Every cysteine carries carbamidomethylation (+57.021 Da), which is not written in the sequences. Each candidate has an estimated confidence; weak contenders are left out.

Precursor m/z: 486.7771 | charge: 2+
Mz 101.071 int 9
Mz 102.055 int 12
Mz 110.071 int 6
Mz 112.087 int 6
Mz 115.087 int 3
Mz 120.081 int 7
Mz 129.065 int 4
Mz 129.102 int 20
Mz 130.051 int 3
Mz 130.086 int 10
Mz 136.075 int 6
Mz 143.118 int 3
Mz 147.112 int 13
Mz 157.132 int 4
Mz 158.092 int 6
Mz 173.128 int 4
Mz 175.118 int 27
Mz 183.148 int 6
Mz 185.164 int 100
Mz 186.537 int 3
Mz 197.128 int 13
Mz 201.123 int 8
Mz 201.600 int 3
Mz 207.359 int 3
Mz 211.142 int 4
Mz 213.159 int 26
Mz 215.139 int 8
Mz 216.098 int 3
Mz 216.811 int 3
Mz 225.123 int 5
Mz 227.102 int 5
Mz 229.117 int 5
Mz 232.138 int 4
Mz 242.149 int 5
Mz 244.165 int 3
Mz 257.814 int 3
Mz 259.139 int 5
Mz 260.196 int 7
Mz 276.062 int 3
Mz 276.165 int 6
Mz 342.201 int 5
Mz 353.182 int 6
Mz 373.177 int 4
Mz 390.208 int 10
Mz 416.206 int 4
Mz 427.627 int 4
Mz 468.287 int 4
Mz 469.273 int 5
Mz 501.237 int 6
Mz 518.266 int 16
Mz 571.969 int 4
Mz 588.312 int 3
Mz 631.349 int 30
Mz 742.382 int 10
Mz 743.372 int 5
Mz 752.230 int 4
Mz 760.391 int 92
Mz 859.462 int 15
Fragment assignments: y1 at 175.118; y2 at 276.165; y3 at 390.208; y4 at 518.266; y5 at 631.349; y6 at 760.391; y7 at 859.462; b2 at 213.159; b3 at 342.201; y1-NH3 at 158.092; y2-NH3 at 259.139; y3-NH3 at 373.177; y4-NH3 at 501.237; y6-H2O at 742.382; y6-NH3 at 743.372; a2 at 185.164; internal VE-CO at 201.123; internal NT at 216.098; internal VE at 229.117; internal LQ at 242.149; immonium Q at 101.071; immonium E at 102.055; immonium R-NH3 at 112.087
Likeliest peptide: LVELQNTR (very strong, 99%)
Modifications: none
Molecular formula: C41H73N13O14
Monoisotopic mass: 971.5400 Da
Error: -0.4 ppm
Share of listed intensity explained: 68%
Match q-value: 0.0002
Protein: Threonine--tRNA ligase, mitochondrial (TARS2, Q9BW92)
Residues: 703-710
Organism: Homo sapiens
Neutral mass: 971.540 Da
Order taken from the database: none

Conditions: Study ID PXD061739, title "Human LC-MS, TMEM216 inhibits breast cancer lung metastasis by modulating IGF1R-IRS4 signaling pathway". Species sampled: Homo sapiens. Recorded for this sample: strain: 293FT; material: cells; genotype: Flag-TMEM216 expression; treatment: Flag pull-down, bait TMEM216; extract: anti-Flag affinity eluate, SDS-PAGE gel band. Proteins were subjected to digestion with trypsin. Run on Q Exactive, fragmented with HCD.